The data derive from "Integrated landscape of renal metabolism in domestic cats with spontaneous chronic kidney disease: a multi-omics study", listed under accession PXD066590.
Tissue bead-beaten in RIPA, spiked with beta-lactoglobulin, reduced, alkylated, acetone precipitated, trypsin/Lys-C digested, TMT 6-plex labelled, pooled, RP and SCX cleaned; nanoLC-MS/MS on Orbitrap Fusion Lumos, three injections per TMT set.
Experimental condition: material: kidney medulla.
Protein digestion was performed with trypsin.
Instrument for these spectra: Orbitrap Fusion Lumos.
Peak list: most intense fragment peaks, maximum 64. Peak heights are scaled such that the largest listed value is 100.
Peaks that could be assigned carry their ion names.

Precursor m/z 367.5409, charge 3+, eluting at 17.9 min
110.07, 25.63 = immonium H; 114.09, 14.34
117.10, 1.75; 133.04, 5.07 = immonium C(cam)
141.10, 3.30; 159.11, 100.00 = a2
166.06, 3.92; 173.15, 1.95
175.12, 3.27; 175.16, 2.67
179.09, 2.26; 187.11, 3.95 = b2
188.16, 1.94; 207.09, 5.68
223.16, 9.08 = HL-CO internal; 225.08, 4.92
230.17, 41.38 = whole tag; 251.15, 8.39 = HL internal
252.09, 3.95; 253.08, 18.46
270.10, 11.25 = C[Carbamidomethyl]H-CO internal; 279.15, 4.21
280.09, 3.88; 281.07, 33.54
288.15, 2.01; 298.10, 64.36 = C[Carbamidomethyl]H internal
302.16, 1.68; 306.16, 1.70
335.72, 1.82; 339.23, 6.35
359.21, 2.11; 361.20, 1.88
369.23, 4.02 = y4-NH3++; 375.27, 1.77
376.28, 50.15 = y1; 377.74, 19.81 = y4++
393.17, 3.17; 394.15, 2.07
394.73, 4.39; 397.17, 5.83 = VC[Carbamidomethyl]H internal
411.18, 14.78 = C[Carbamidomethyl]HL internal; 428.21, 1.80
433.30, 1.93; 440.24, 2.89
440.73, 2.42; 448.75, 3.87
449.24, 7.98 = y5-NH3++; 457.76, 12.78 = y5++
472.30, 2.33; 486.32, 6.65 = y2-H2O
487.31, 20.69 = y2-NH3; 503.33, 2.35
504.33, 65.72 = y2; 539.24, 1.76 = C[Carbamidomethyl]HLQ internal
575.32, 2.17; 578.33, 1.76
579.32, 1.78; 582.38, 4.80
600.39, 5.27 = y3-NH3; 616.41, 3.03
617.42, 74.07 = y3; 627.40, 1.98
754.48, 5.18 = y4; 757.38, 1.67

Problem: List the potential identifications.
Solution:
- SVC[Carbamidomethyl]HLQK[TMT6plex] (confidence 0.99)

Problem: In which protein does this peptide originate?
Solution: Annexin (ANXA2, A0ABI8A2I2), residues 249 to 255.